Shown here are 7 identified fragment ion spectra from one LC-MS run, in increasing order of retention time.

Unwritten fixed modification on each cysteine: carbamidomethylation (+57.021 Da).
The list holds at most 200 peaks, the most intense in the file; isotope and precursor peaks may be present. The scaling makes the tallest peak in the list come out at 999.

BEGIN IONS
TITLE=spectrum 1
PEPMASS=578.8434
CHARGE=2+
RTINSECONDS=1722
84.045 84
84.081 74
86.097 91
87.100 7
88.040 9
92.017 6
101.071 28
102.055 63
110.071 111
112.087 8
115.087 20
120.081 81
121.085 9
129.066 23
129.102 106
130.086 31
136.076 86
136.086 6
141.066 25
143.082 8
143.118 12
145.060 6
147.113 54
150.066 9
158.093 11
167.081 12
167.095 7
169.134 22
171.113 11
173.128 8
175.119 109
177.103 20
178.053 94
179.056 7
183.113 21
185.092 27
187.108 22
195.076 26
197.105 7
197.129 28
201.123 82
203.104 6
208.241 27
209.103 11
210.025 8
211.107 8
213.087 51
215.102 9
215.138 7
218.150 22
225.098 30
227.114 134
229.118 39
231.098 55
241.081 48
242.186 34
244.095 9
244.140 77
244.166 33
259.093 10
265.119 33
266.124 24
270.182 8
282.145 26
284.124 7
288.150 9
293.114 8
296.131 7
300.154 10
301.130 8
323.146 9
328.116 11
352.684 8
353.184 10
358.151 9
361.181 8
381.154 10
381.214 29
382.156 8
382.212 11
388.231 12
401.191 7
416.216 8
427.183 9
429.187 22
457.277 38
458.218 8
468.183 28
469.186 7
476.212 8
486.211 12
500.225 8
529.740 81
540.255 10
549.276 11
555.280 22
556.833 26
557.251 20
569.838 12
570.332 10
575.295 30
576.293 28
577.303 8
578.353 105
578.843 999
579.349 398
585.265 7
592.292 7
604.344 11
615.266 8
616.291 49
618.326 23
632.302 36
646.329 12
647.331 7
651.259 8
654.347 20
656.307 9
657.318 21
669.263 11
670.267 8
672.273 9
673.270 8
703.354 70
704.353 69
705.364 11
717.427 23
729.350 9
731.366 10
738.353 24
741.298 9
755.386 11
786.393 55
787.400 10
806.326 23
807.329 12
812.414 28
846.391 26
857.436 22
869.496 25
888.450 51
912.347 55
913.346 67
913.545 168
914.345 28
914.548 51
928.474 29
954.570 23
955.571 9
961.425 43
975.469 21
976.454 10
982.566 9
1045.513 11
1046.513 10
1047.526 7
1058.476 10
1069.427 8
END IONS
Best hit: SRPVITNTIR
Posterior probability: 98%
PTMs: none
Backbone bonds with an ion: 5 of 9
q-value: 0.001
Source protein: Chromosome partitioning protein ParB (RAM_47990, A0A9R0P7Y0)
Species: Amycolatopsis mediterranei
Fragment annotation:
578.843 p^2
579.349 p^2 isotope
913.545 y8
227.114 b2-17
175.119 y1
86.097 Imm-L/I
244.140 b2
914.548 y8 isotope
457.277 y8^2
869.496 b8
717.427 y6
954.570 a9
569.838 p-18^2
158.093 y1-17
604.344 y5
570.332 p-17^2
982.566 b9
955.571 a9 isotope
112.087 Imm-R-17
87.100 Imm-L/I isotope
Probable co-eluting peptide: EEGFSHAGDVGAGHYAK, charge 3, m/z 577.93; its peaks: y1 147.113, y2 218.150, b2 259.093, y3 381.214, y5 575.295, y6 646.329, y7 703.354, y11 1045.513

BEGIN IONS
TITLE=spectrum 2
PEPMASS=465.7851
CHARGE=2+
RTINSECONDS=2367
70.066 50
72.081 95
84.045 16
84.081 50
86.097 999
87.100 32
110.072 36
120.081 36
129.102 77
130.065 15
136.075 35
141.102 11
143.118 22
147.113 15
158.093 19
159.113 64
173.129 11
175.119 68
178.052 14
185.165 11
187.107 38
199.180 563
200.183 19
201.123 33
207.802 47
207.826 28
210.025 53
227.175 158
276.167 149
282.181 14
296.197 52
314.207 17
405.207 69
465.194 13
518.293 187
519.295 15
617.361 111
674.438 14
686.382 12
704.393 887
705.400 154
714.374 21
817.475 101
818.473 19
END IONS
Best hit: LLSVLETR
Posterior probability: 99%
PTMs: none
Backbone bonds with an ion: 7 of 7
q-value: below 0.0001
Source protein: Glycerol operon regulatory protein (RAM_41080, A0A9R0P5E7)
Species: Amycolatopsis mediterranei
Fragment annotation:
86.097 Imm-L/I
704.393 y6
199.180 a2
518.293 y4
227.175 b2
705.400 y6 isotope
276.167 y2
617.361 y5
817.475 y7
72.081 Imm-V
405.207 y3
175.119 y1
159.113 int(SV-28)
296.197 b3-18
187.107 int(SV)
201.123 int(LS)
87.100 Imm-L/I isotope
200.183 a2 isotope
158.093 y1-17
818.473 y7 isotope
314.207 b3
84.045 Imm-E-18
519.295 y4 isotope
686.382 y6-18
173.129 int(LS-28)

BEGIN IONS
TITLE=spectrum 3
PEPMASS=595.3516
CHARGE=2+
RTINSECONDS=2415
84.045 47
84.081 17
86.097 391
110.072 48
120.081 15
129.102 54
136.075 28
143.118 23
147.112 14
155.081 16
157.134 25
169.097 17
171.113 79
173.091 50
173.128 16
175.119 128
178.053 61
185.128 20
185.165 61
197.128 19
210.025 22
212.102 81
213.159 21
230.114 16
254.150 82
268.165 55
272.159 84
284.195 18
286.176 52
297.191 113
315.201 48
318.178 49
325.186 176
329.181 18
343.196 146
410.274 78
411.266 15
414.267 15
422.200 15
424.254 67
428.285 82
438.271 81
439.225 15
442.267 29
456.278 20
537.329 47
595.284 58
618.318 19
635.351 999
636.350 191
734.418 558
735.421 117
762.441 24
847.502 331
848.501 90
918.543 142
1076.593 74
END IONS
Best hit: LGTAIVPVYTR
Posterior probability: 99%
PTMs: none
Backbone bonds with an ion: 8 of 10
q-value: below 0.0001
Source protein: Luciferase family protein (RAM_13665, A0A9R0NV69)
Species: Amycolatopsis mediterranei
Fragment annotation:
635.351 y5
734.418 y6
86.097 Imm-L/I
847.502 y7
636.350 y5 isotope
325.186 b4-18
343.196 b4
918.543 y8
175.119 y1
735.421 y6 isotope
848.501 y7 isotope
272.159 b3
254.150 b3-18
428.285 a5
212.102 int(GTA-18)
438.271 b5-18
171.113 b2
1076.593 y10
424.254 y7^2
185.165 int(IV-28)
268.165 int(TAI-18)
286.176 int(TAI)
173.091 int(TA)
318.178 y5^2
315.201 a4
136.075 Imm-Y
157.134 int(AI-28)
143.118 a2
213.159 int(IV)
456.278 b5
185.128 int(AI)
618.318 y5-17
197.128 int(VP)
284.195 int(AIV)
230.114 int(GTA)
155.081 int(TA-18)
422.200 y3-17
439.225 y3

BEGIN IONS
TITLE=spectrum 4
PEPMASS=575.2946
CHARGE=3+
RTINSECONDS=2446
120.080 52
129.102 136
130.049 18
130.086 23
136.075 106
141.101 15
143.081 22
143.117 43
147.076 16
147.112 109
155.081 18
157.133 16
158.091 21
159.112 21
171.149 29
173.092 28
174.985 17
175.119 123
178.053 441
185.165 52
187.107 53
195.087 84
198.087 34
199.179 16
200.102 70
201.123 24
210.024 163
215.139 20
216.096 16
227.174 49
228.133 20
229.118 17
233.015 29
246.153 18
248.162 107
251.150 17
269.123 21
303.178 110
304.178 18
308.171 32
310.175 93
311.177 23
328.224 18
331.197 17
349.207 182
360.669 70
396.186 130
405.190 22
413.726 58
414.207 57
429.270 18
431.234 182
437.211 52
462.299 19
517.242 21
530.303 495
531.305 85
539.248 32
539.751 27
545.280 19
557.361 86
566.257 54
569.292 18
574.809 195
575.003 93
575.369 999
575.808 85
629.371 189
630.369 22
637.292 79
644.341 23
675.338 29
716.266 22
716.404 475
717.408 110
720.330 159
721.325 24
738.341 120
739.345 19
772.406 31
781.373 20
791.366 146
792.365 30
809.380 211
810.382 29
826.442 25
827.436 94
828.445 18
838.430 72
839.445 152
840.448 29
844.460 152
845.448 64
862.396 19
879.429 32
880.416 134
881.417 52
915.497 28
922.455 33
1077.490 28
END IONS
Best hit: GHLEEATAAQSVVQGAR
Posterior probability: 99%
PTMs: none
Backbone bonds with an ion: 15 of 16
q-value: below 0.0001
Source protein: ROK family transcriptional regulator (RAM_15180, A0A9R0NVP1)
Species: Amycolatopsis mediterranei
Fragment annotation:
530.303 y5
716.404 y7
809.380 b8
629.371 y6
431.234 y4
720.330 b7-18
844.460 y8
791.366 b8-18
880.416 b9
396.186 b8-18^2
175.119 y1
738.341 b7
717.408 y7 isotope
303.178 y3
827.436 y8-17
531.305 y5 isotope
195.087 b2
637.292 b6
200.102 int(AQ)
360.669 b7-18^2
413.726 y8-18^2
414.207 y4-17
566.257 b5
187.107 int(SV)
437.211 b4
881.417 b9 isotope
198.087 int(QS-18)
308.171 b3
539.248 b11-18^2
792.365 b8-18 isotope
810.382 b8 isotope
915.497 y9
1077.490 b11-18
173.092 int(AT)
539.751 b11-18^2 isotope
826.442 y8-18
644.341 y13^2
630.369 y6 isotope
143.081 int(AA)
405.190 b8^2
158.091 y1-17
159.112 int(SV-28)
228.133 int(VQ)
739.345 b7 isotope
862.396 b9-18
569.292 p-18^3
828.445 y8-17 isotope
246.153 y2
155.081 int(AT-18)
251.150 int(HL)
216.096 int(QS)

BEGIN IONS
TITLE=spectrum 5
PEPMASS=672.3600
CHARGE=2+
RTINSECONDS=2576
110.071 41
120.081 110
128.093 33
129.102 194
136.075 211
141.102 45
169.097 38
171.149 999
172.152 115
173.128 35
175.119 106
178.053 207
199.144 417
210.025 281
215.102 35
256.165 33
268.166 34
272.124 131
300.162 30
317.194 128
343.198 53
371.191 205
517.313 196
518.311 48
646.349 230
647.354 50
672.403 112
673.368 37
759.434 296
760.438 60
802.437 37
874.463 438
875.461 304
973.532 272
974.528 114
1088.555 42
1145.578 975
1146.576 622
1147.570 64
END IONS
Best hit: VVGDVDLESIAAR
Posterior probability: 99%
PTMs: none
Backbone bonds with an ion: 9 of 12
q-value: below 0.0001
Source protein: Adenylosuccinate lyase (RAM_46505, A0A9R0P7W0)
Species: Amycolatopsis mediterranei
Fragment annotation:
171.149 a2
1145.578 y11
1146.576 y11 isotope
874.463 y8
199.144 b2
875.461 y8 isotope
759.434 y7
973.532 y9
646.349 y6
371.191 b4
517.313 y5
272.124 int(VGD)
317.194 y3
172.152 a2 isotope
974.528 y9 isotope
175.119 y1
1147.570 y11 2nd isotope
760.438 y7 isotope
343.198 a4
647.354 y6 isotope
518.311 y5 isotope
1088.555 y10
215.102 int(DV)
256.165 b3
300.162 y3-17

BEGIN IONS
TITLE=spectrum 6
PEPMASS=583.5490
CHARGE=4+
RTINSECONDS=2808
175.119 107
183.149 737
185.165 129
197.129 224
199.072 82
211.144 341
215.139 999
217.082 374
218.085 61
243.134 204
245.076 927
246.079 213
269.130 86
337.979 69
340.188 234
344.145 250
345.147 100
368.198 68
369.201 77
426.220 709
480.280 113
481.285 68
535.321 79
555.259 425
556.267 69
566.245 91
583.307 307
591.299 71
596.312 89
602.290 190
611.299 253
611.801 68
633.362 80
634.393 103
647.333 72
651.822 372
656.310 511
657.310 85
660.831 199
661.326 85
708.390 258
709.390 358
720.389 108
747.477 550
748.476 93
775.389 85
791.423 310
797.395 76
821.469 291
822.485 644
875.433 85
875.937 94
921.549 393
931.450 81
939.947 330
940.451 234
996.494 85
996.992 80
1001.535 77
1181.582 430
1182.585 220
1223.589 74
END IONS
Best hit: ELPLEGVQFHPESVLTEGGHR
Posterior probability: 99%
PTMs: none
Backbone bonds with an ion: 11 of 20
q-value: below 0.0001
Source protein: Para-aminobenzoate synthase component II (RAM_00235, A0A9R0NQ40)
Species: Amycolatopsis mediterranei
Fragment annotation:
215.139 a2
426.220 y4
656.310 y6
1181.582 y11
555.259 y5
939.947 y17^2
340.188 b3
940.451 y17^2 isotope
1182.585 y11 isotope
243.134 b2
720.389 b7-18
175.119 y1
875.937 y16^2 isotope
269.130 y5-18^2
875.433 y16^2
657.310 y6 isotope
996.494 y18^2
931.450 y17-17^2
996.992 y18^2 isotope
369.201 y3
797.395 y14^2
591.299 y11^2
556.267 y5 isotope

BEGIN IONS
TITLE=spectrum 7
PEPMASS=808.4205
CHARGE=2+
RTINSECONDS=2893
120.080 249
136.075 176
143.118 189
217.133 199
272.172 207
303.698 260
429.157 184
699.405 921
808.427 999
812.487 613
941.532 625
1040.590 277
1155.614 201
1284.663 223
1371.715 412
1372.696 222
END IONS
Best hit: FPSEDVELGGVTIPR
Posterior probability: 99%
PTMs: none
Backbone bonds with an ion: 8 of 14
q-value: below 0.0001
Source protein: Cytochrome P450 (RAM_03315, A0A9R0NR81)
Species: Amycolatopsis mediterranei
Fragment annotation:
699.405 y7
941.532 y9
812.487 y8
1371.715 y13
1040.590 y10
120.080 Imm-F
1284.663 y12
272.172 y2
1155.614 y11
217.133 a2
429.157 int(PSED)

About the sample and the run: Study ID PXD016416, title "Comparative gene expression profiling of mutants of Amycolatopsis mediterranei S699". This sample is of Amycolatopsis mediterranei S699 origin. Conditions of this sample: material: cells. Digestion: trypsin. These spectra were measured on Q Exactive.